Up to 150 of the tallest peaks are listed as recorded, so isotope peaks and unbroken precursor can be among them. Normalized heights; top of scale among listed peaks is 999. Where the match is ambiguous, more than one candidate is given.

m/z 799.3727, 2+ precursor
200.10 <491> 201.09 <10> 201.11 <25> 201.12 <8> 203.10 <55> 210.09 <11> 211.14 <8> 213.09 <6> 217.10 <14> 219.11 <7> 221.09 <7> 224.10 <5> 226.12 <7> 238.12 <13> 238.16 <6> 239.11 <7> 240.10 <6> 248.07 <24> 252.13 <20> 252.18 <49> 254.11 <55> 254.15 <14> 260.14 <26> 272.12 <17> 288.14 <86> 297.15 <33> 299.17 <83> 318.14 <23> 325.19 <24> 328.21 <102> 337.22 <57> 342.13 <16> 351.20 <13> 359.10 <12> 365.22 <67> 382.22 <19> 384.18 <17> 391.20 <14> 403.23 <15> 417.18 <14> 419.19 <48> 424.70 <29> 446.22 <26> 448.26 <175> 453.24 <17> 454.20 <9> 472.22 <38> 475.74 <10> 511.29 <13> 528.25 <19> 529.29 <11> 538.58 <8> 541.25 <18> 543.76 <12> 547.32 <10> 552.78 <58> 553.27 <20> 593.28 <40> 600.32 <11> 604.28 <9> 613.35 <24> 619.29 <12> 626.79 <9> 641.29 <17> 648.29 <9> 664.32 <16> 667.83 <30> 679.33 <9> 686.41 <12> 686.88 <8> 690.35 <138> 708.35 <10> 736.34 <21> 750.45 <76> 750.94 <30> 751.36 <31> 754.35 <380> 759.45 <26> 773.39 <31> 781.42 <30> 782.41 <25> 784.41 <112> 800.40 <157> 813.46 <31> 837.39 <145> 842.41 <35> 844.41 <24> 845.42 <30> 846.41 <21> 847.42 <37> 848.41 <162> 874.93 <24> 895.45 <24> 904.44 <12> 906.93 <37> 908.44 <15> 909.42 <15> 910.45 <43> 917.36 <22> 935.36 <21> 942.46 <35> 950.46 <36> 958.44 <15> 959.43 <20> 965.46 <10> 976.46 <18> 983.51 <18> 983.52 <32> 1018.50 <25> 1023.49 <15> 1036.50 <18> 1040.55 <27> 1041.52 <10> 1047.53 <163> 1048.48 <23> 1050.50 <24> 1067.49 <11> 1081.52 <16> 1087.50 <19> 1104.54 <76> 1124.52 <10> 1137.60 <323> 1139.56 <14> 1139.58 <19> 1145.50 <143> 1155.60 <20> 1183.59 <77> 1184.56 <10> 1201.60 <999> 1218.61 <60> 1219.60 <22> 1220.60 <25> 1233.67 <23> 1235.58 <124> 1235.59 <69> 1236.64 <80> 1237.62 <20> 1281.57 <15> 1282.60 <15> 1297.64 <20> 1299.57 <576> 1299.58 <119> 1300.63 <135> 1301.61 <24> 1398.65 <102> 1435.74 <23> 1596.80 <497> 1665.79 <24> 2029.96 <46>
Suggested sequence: AQVPGPLT[+79.9663]PEM[+15.9949]EAR[+6.0201] [secure]
Mods: phosphorylation on T8, oxidation on M11 and a heavy SILAC label on R14
Calculated mass: 1596.7314 Da
Explained intensity: 47%
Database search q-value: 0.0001
From protein: tRNA endonuclease ANKZF1 (ANKZF1, Q9H8Y5)
Protein positions: 600-613
Protein's organism: Homo sapiens
Peak annotations:
  1201.60 y11-H3PO4
  1299.57 y11
  200.10 b2
  754.35 y6
  1047.53 y9-H3PO4
  837.39 y7-H3PO4
  1145.50 y9
  690.35 y6-CH4SO
  1235.58 y11-CH4SO
  1398.65 y12
  299.17 b3
  1104.54 y10-H3PO4
  365.22 int(PGPL)
  552.78 y10-H3PO4++
  252.18 y2
  419.19 y7-H3PO4++
  201.11 b2 iso1
  325.19 int(QVP)
  917.36 y7-H2O
  736.34 y6-H2O
  935.36 y7
  252.13 int(PGP)
  528.25 y4
  641.29 y11-H2O++
  453.24 b5
  1281.57 y11-H2O
  254.15 int(VPG)
  351.20 int(VPGP)
  475.74 y8-H3PO4++
  201.09 int(EA)
  211.14 int(PL)

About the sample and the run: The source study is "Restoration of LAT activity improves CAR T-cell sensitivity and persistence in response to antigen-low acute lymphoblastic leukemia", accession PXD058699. Species: Homo sapiens. The proteins were cleaved with trypsin. Run on Q Exactive HF-X. The software merged each recognised isotope cluster into one peak at charge 1.